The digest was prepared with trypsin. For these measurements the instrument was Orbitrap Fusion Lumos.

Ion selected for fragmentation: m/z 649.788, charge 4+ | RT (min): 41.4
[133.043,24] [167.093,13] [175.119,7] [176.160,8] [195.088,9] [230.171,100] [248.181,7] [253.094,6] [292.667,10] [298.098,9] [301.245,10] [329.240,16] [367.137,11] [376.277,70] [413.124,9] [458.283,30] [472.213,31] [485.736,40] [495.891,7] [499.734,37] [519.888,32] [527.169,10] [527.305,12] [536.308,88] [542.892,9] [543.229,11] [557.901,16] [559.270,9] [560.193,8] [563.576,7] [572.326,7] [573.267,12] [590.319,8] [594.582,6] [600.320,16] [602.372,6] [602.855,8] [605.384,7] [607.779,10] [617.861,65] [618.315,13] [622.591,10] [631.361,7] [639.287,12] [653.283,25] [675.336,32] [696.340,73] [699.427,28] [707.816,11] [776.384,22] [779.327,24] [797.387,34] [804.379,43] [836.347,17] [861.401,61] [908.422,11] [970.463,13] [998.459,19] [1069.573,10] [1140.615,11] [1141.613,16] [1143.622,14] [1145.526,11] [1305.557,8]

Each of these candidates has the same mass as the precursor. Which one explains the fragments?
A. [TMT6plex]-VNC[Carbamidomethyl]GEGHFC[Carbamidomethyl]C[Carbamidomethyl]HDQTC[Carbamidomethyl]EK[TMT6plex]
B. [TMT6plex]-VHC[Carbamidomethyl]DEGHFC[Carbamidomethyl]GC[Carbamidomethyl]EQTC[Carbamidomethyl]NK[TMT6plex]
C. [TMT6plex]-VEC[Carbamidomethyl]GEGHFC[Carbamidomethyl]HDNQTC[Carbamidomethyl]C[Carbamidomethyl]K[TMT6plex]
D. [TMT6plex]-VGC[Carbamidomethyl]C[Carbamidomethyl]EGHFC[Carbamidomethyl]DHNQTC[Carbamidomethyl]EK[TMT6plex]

Candidate C. In terms of matched b and y ions, the counts are 2 for A, 2 for B, 20 for C and 2 for D.

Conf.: near certain
Ions assigned: 133.04 = imm(C(cam)), 167.09 = int GH-CO, 195.09 = int GH, 230.17 = whole tag, 253.09 = int HD, 298.10 = int C[Carbamidomethyl]H, 301.25 = a1+, 329.24 = b1+, 367.14 = int HDN, 376.28 = y1+, 413.12 = int C[Carbamidomethyl]HD, 458.28 = b2+, 499.73 = b7++, 519.89 = b11+++, 527.17 = int C[Carbamidomethyl]HDN, 536.31 = y2+, 557.90 = b12+++, 560.19 = int FC[Carbamidomethyl]HD, 573.27 = b8++, 590.32 = a3+, 618.32 = b3+, 653.28 = b9++, 675.34 = b4+, 696.34 = y3+, 776.38 = a5+, 779.33 = b11++, 797.39 = y4+, 804.38 = b5+, 836.35 = b12++, 861.40 = b6+, 908.42 = y5-NH3+, 970.46 = a7+, 998.46 = b7+, 1145.53 = b8+, 1305.56 = b9+